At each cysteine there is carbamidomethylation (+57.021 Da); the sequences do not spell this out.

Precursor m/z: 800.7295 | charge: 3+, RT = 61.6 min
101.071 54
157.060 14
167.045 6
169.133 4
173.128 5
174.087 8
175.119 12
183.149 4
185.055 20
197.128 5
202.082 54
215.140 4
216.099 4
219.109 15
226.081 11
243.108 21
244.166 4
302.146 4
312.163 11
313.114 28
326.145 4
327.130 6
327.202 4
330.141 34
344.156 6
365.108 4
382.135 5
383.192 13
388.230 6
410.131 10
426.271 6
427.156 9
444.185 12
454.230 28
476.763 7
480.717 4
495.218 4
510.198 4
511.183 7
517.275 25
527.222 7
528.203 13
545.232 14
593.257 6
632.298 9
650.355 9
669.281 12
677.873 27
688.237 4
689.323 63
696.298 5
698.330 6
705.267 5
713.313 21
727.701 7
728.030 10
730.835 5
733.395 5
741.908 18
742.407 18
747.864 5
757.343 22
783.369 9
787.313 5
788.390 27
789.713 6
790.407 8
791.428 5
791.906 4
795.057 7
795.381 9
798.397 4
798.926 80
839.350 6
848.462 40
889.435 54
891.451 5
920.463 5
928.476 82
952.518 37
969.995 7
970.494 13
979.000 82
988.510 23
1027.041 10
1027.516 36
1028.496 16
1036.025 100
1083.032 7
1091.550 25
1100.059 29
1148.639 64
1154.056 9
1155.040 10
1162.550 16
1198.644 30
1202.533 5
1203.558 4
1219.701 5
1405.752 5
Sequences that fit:
1. SNQNTCVNQRPLVTVGDEVNR: very high
Mods: only the fixed ones
Molecular formula: C96H162N34O36S
Precursor error: +2.3 ppm
Intensity explained: 69%
Bond coverage: 17 of 20
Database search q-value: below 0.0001
Fragment matches: 175.119 is y1; 388.230 is y3; 517.275 is y4; 632.298 is y5; 689.323 is y6; 788.390 is y7; 889.435 is y8; 988.510 is y9; 1198.644 is y11; 677.873 is y12^2; 741.908 is y13^2; 798.926 is y14^2; 848.462 is y15^2; 928.476 is y16^2; 979.000 is y17^2; 1036.025 is y18^2; 1100.059 is y19^2; 202.082 is b2; 330.141 is b3; 444.185 is b4; 545.232 is b5; 705.267 is b6; 1202.533 is b10; 970.494 is y9-18; 733.395 is y13-17^2; 790.407 is y14-17^2; 969.995 is y17-18^2; 1027.516 is y18-17^2; 1091.550 is y19-17^2; 185.055 is b2-17; 313.114 is b3-17; 427.156 is b4-17; 527.222 is b5-18; 528.203 is b5-17; 688.237 is b6-17; 787.313 is b7-17; 593.257 is b10-17^2; 698.330 is b12-17^2; 747.864 is b13-17^2; 174.087 is a2; 302.146 is a3; 795.057 is precursor-17^3; 216.099 is internal NT; 243.108 is internal NQ; 326.145 is internal QNT-18; 344.156 is internal QNT; 101.071 is immonium Q; 742.407 is y13^2 isotope

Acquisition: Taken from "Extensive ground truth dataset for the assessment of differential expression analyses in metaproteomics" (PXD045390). Digestion protease: trypsin. Peptides were fragmented with HCD and the spectra were recorded on Orbitrap Exploris 480.